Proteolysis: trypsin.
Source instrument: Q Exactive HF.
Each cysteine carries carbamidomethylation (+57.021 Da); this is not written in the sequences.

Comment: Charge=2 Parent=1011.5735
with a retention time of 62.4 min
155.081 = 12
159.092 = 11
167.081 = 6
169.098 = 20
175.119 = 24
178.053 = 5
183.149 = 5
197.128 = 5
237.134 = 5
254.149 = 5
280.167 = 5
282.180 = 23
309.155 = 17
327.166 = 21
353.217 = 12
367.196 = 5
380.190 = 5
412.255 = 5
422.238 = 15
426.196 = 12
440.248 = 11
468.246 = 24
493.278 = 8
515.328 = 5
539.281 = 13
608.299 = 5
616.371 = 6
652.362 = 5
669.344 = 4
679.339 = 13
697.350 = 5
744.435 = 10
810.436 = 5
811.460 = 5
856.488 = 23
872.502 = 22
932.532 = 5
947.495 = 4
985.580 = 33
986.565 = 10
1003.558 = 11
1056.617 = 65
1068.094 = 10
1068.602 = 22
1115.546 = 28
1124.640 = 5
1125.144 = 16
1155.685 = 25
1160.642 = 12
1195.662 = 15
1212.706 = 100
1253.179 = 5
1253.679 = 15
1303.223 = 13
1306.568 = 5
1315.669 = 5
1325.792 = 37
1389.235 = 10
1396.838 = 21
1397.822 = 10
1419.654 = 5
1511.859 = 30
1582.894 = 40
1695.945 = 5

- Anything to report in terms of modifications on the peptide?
  Nope.

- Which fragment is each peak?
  {"y1": 175.119, "y4": 515.328, "y5": 616.371, "y6": 744.435, "y7": 872.502, "y8": 985.580, "y9": 1056.617, "y10": 1155.685, "y11": 1212.706, "y12": 1325.792, "y13": 1396.838, "y14": 1511.859, "y15": 1582.894, "y18 2+": 932.532, "b4": 327.166, "b5": 440.248, "b8": 697.350, "b9": 810.436, "b4-H2O": 309.155, "b5-H2O": 422.238, "b6-H2O": 493.278, "b7-H2O": 608.299, "b8-H2O": 679.339, "a5": 412.255, "int AP": 169.098, "int PAI": 282.180, "int APAI": 353.217, "int PAIAD": 468.246, "int PAIADA": 539.281}

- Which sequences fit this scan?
  SAPAIADALGVALQQTNILR
P(correct): 0.99
Other possibilities: nothing close

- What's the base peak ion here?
  That peak, m/z 1212.706, is y11: the last 11 residues (GVALQQTNILR), charge 1+.

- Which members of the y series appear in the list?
  y1, y4, y5, y6, y7, y8, y9, y10, y11, y12, y13, y14, y15 and y18.

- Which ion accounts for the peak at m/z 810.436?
  The peak at m/z 810.436 comes from b9, that is, the first 9 residues (SAPAIADAL), charge 1+.